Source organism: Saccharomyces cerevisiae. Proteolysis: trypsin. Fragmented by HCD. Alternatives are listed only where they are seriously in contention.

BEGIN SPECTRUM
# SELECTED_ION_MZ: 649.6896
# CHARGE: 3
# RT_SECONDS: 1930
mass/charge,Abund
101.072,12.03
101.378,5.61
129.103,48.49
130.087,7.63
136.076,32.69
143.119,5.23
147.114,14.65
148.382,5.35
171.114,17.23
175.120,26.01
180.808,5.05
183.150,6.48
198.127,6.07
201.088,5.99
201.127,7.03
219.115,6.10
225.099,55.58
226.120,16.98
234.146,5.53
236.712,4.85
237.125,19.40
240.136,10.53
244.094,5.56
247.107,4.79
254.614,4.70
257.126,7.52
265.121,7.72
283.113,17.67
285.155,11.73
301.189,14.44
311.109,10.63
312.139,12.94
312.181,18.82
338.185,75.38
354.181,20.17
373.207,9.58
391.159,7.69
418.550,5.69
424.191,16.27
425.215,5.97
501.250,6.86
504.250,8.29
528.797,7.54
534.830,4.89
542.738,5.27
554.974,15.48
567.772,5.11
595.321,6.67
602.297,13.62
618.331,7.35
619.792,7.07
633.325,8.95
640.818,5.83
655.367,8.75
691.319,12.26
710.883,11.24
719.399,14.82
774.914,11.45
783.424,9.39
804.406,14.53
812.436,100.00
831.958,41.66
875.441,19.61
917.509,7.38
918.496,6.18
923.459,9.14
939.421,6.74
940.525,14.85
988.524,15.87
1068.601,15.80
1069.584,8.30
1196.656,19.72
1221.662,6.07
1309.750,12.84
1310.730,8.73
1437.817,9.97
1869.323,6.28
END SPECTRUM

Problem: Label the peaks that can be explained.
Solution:
m/z 175.12: y(1) +R
m/z 338.19: y(2) +Y
m/z 501.25: y(3) +Y
m/z 602.30: y(4) +T
m/z 812.44: y(6) +PL
m/z 940.53: y(7) +K
m/z 1068.60: y(8) +Q
m/z 1196.66: y(9) +Q
m/z 1309.75: y(10) +L
m/z 655.37: y(10)++
m/z 719.40: y(11)++ +Q
m/z 783.42: y(12)++ +Q
m/z 831.96: y(13)++ +P
m/z 554.97: y(13)+++
m/z 171.11: b(2) +IG
m/z 285.16: b(3) +N
m/z 710.88: y(11)-NH3++
m/z 774.91: y(12)-NH3++
m/z 143.12: a(2)
m/z 198.13: internal PQ-CO
m/z 226.12: internal PQ
m/z 237.13: internal TY-CO
m/z 257.13: internal QQ
m/z 265.12: internal TY
m/z 354.18: internal PQQ
m/z 595.32: internal PQQLQ
m/z 101.07: imm Q
m/z 136.08: imm Y

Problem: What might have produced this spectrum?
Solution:
1) IGNPQQLQQKPLTYYR [0.99]